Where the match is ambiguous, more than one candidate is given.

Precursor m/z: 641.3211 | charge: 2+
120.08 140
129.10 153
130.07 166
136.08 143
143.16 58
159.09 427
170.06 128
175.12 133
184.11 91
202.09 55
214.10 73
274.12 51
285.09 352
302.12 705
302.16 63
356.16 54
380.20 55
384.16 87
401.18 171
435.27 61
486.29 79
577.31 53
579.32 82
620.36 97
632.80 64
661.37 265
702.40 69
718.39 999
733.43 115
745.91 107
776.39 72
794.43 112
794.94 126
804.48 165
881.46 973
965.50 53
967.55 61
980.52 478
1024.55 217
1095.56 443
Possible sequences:
1) WDVYGPELFR: 99%
Monoisotopic mass: 1280.6190 Da
Error: +6.8 ppm
Intensity explained: 65%
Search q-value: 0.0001
Precursor neutral mass: 1280.628 Da
Assignments: [(120.08, "imm F"), (136.08, "imm Y"), (159.09, "imm W"), (175.12, "y1"), (274.12, "a2"), (302.12, "b2"), (401.18, "b3"), (435.27, "y3"), (632.80, "parent-NH3^2+"), (661.37, "y5"), (718.39, "y6"), (881.46, "y7"), (980.52, "y8"), (1095.56, "y9")]

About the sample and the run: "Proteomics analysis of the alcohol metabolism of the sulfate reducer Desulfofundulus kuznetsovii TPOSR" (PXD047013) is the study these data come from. Taxon: Desulfofundulus sp. TPOSR. Proteins were proteolysed with trypsin. Precursors were fragmented using HCD; instrument: Orbitrap Exploris 480.